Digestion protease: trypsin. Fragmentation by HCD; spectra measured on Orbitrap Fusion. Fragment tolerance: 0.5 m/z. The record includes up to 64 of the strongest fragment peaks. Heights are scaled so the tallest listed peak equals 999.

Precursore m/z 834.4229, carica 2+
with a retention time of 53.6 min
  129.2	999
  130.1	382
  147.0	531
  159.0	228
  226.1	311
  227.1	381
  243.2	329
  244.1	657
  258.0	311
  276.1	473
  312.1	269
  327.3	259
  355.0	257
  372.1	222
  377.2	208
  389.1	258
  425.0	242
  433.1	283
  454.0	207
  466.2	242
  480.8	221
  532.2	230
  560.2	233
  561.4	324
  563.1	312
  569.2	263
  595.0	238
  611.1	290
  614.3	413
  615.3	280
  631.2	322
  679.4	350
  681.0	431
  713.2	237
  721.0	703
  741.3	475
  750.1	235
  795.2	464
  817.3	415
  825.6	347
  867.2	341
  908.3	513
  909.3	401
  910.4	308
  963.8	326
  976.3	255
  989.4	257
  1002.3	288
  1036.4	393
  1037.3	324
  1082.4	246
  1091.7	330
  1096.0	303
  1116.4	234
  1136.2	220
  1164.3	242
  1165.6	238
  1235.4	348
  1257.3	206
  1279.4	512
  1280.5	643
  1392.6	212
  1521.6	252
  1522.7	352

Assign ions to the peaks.
147.0: y1; 908.3: b7; 1279.4: b10; 276.1: a2 or y2; 795.2: b6; 1036.4: b8; 1235.4: y10; 825.6: precursor-H2O++; 1037.3: b8 13C; 433.1: b3; 389.1: y3; 1521.6: b12; 1164.3: b9; 1116.4: y9-H2O; 372.1: y3-NH3; 1392.6: b11

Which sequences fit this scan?
1. RFETFNIQQDIEK (very high)

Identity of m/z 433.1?
m/z 433.1 is b3: the first 3 residues (RFE), charge 1+.